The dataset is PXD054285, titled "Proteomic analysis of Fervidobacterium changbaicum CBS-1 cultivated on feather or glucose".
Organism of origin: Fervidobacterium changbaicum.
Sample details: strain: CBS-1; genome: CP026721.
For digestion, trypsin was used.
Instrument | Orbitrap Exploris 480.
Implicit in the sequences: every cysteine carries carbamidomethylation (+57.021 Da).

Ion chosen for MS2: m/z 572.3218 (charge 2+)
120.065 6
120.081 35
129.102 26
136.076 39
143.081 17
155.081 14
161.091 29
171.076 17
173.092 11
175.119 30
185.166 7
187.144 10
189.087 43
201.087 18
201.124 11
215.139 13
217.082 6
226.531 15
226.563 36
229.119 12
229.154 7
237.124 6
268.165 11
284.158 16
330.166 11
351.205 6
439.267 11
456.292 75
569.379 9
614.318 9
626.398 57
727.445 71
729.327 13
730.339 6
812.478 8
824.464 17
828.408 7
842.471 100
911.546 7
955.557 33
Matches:
  STLDTGLPAIR: low, 40%
  STIDTGLPAIR: low, 40%
  STIDTGLPALR: very low, 15%
Leucine and isoleucine cannot be told apart here.
Precursor neutral mass: 1142.629 Da
Fragment assignments under the best match: {"175.119": "y1 +R", "456.292": "y4 +PAI", "569.379": "y5 +L", "626.398": "y6 +G", "727.445": "y7 +T", "842.471": "y8 +D", "955.557": "y9 +L", "189.087": "b2 +ST", "439.267": "y4-17", "824.464": "y8-18", "171.076": "b2-18", "284.158": "b3-18", "161.091": "a2", "187.144": "internal TL-28", "201.124": "internal LD-28", "215.139": "internal TL", "217.082": "internal DT", "229.119": "internal LD", "268.165": "internal GLP", "330.166": "internal TLD"}